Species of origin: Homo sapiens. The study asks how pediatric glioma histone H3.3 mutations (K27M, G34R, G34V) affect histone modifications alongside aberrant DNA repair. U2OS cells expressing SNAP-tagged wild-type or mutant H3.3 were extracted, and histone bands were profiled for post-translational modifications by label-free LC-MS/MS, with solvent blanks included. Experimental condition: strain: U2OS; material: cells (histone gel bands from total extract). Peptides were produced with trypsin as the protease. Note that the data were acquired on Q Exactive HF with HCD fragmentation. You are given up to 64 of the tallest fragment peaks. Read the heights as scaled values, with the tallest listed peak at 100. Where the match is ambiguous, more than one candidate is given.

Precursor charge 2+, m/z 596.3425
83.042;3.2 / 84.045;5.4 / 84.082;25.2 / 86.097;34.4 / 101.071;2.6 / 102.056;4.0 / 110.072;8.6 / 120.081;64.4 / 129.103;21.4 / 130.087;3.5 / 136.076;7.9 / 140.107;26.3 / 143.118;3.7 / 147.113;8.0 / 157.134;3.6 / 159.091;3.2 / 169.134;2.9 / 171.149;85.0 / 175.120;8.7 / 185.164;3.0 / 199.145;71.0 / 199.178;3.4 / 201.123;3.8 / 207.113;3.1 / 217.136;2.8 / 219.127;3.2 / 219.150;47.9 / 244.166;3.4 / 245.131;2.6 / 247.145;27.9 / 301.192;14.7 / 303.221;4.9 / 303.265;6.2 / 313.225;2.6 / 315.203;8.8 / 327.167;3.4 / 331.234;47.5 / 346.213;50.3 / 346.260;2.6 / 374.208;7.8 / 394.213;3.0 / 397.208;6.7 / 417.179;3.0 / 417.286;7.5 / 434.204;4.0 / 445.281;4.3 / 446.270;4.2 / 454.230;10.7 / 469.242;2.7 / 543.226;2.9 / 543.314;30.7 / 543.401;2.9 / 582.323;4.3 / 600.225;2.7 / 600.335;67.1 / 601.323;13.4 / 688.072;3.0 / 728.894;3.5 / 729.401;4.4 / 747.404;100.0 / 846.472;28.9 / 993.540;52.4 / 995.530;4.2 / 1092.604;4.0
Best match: VVFVFGPDK[+56.0262]K - very likely, 90%
Modified residues: propionylation on K9
Molecular formula: C59H90N12O14
Theoretical neutral mass: 1190.6699 Da
Precursor error: +0.4 ppm
Bonds covered: 8 of 9
Source protein: Peroxiredoxin-6 (PRDX6, P30041)
Residues: 133-142
Protein's organism: Homo sapiens
Measured neutral mass: 1190.670 Da
Stretches of unproven order: P7-D8
Ion assignments:
83.042;3.2 ? / 84.045;5.4 ? / 84.082;25.2 imm(K-NH3) / 86.097;34.4 ? / 101.071;2.6 ? / 102.056;4.0 ? / 110.072;8.6 ? / 120.081;64.4 imm(F) / 129.103;21.4 y1-H2O / 130.087;3.5 y1-NH3 / 136.076;7.9 ? / 140.107;26.3 ? / 143.118;3.7 ? / 147.113;8.0 y1 / 157.134;3.6 ? / 159.091;3.2 ? / 169.134;2.9 ? / 171.149;85.0 a2 / 175.120;8.7 ? / 185.164;3.0 ? / 199.145;71.0 b2 / 199.178;3.4 ? / 201.123;3.8 ? / 207.113;3.1 ? / 217.136;2.8 ? / 219.127;3.2 ? / 219.150;47.9 VF-CO internal / 244.166;3.4 ? / 245.131;2.6 ? / 247.145;27.9 VF internal / 301.192;14.7 ? / 303.221;4.9 ? / 303.265;6.2 ? / 313.225;2.6 y2-H2O / 315.203;8.8 ? / 327.167;3.4 ? / 331.234;47.5 y2 / 346.213;50.3 b3 / 346.260;2.6 ? / 374.208;7.8 y6^2 / 394.213;3.0 FVF internal / 397.208;6.7 PDK[+56.0262] internal / 417.179;3.0 FGPD internal / 417.286;7.5 a4 / 434.204;4.0 ? / 445.281;4.3 b4 / 446.270;4.2 ? / 454.230;10.7 GPDK[+56.0262] internal / 469.242;2.7 ? / 543.226;2.9 ? / 543.314;30.7 y4 / 543.401;2.9 ? / 582.323;4.3 y5-H2O / 600.225;2.7 ? / 600.335;67.1 y5 / 601.323;13.4 ? / 688.072;3.0 ? / 728.894;3.5 ? / 729.401;4.4 y6-H2O / 747.404;100.0 y6 / 846.472;28.9 y7 / 993.540;52.4 y8 / 995.530;4.2 ? / 1092.604;4.0 y9